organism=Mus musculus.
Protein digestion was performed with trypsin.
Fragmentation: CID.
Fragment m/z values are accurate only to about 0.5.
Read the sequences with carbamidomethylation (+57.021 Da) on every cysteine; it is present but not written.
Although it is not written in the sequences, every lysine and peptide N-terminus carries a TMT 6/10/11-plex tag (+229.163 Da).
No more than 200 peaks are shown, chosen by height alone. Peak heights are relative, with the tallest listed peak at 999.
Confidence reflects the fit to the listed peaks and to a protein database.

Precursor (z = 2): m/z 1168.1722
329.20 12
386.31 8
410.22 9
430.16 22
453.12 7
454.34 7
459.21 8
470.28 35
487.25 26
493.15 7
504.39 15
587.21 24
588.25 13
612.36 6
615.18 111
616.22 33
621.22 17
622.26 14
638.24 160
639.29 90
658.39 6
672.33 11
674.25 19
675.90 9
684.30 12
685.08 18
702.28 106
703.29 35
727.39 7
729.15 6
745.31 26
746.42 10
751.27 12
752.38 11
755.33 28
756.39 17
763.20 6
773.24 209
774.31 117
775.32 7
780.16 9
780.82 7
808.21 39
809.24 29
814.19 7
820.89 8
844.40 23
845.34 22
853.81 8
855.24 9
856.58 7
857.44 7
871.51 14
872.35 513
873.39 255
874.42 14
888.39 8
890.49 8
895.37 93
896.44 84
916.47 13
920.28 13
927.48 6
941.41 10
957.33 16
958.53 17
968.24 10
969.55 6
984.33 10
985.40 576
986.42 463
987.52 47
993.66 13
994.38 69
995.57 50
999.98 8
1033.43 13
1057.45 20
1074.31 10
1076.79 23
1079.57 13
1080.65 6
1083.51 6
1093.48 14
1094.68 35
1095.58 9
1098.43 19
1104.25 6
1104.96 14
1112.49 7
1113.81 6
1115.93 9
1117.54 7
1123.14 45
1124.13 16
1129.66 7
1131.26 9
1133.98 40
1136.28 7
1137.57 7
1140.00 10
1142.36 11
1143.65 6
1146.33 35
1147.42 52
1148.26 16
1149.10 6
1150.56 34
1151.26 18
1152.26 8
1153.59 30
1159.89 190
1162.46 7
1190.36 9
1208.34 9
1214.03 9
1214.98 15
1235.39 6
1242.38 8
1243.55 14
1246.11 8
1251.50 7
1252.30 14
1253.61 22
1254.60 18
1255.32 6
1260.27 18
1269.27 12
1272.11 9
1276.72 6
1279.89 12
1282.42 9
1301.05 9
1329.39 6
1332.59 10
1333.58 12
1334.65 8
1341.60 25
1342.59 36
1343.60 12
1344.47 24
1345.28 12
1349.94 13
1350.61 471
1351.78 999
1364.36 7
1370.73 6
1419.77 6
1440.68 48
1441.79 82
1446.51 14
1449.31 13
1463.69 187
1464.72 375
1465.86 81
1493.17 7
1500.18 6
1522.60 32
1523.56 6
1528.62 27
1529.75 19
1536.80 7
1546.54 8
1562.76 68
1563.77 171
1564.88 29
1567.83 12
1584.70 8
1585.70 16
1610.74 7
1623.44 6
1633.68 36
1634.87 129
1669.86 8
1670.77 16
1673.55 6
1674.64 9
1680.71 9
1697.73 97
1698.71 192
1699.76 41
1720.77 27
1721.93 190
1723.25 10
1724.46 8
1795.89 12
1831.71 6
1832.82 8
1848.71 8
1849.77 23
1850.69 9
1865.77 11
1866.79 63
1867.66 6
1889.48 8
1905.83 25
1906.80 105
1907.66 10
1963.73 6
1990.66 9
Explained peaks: 470.28 [y4]; 638.24 [y6]; 895.37 [y9]; 994.38 [y10]; 1253.61 [y12]; 1350.61 [y13]; 1463.69 [y14]; 1562.76 [y15]; 1633.68 [y16]; 1720.77 [y17]; 1905.83 [y19]; 430.16 [b2]; 487.25 [b3]; 615.18 [b4]; 702.28 [b5]; 773.24 [b6]; 872.35 [b7]; 985.40 [b8]; 1341.60 [b11]; 1440.68 [b12]; 1697.73 [b15]; 755.33 [b6-H2O]; 587.21 [a4]; 745.31 [a6]; 844.40 [a7]; 1159.89 [prec-NH3++]; 616.22 [b4 M+1]; 703.29 [b5 M+1]; 756.39 [b6-H2O M+1]; 774.31 [b6 M+1]; 873.39 [b7 M+1]; 986.42 [b8 M+1]; 995.57 [y10 M+1]; 1254.60 [y12 M+1]
Sequence: VTGQSAVLPCVVSGLPAPVVR
Confidence: 99%
Other contenders: -
Modifications: only the fixed ones; Formula: C101[13C]4H180N27[15N]O29S; Calculated mass: 2334.3296 Da; Share of listed intensity explained: 48%; Cleavages seen: 12 of 20; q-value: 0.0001; Protein match: Neogenin (Neo1, P97798); Protein positions: 272-292; Measured neutral mass: 2334.330 Da